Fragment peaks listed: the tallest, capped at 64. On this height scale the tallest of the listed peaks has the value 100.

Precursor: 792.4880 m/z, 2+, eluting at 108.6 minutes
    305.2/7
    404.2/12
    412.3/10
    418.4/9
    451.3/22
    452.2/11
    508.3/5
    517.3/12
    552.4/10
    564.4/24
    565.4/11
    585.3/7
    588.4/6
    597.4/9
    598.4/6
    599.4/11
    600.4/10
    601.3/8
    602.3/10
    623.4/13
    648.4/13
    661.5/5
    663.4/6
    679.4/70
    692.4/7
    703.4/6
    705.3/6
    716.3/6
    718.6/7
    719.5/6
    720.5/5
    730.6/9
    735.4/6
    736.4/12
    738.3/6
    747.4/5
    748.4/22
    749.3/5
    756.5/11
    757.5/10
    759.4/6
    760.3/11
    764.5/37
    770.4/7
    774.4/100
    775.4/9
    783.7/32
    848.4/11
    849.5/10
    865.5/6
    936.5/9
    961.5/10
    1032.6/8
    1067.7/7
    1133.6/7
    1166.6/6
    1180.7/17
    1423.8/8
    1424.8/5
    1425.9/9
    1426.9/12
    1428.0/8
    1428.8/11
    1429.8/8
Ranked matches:
1. [TMTpro]-VIMAELATK[TMTpro] (confidence 99%)
Modifications: a TMTpro tag on the N-terminus and a TMTpro tag on K9 | Molecular formula: C59[13C]14H128N12[15N]4O19S | Share of listed intensity explained: 26% | Bond coverage: 8 of 8 | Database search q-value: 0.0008 | Protein: Nicotinamide/nicotinic acid mononucleotide adenylyltransferase 1 (NMNAT1, Q9HAN9) | Protein's organism: Homo sapiens | Measured neutral mass: 1582.961 Da
What each peak is:
mz,ion
783.7,precursor-H2O++
451.3,y1
1180.7,y8
623.4,y3
648.4,b3
736.4,y4
517.3,b2
404.2,b1
848.4,b5
961.5,b6
552.4,y2
936.5,y6
1032.6,b7
1067.7,y7
718.6,y4-H2O
1133.6,b8
865.5,y5

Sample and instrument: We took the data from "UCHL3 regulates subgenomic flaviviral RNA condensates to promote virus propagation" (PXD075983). The sample was taken from Homo sapiens. Sample conditions: strain: HEK293; material: streptavidin pulldown of cell lysate; extract: biotinylated proteins (BASU proximity labelling, streptavidin enrichment); mixed conditions: ZIKV sfRNA-BoxB or control RNA motif, Zika virus or mock infection. Proteins were proteolysed with trypsin. MS/MS on Q Exactive HF, fragmentation by CID. Low-resolution MS/MS; allow 0.5 m/z on fragment masses.